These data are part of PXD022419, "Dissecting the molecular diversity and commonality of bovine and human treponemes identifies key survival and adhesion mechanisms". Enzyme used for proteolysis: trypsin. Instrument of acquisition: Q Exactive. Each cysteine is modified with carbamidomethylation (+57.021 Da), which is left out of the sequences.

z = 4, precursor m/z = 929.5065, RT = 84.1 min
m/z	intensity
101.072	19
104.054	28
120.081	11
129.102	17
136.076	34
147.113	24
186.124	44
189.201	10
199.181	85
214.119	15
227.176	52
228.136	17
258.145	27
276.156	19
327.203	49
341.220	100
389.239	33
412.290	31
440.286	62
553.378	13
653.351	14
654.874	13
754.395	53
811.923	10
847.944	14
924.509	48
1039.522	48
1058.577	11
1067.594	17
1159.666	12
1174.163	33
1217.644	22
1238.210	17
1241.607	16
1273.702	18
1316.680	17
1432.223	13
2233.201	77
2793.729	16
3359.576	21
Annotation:
mz,ion
147.113,y1
276.156,y2
389.239,y3
653.351,y5
754.395,y6
924.509,y8
1039.522,y9
1241.607,y11
227.176,b2
341.220,b3
440.286,b4
553.378,b5
1067.594,b19++
129.102,y1-H2O
258.145,y2-H2O
1316.680,y23-NH3++
1058.577,b19-H2O++
199.181,a2
412.290,a4
186.124,int NV-CO
214.119,int NV
228.136,int LN
327.203,int LNV
101.072,imm(Q)
104.054,imm(M)
136.076,imm(Y)
First choice: LLNVLISTPDKDETILRPDVLQAMDGLTTYLEK
Match confidence: 0.90
PTMs: none; Precursor error: +4.5 ppm; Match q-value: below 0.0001; Protein match: RND family transporter (FUT82_07075, A0A0B7GWM8); Protein positions: 491-523; Order not shown by the fragments: I6-D19, V20-Q22, A23-M24, G26-L27, T29-Y30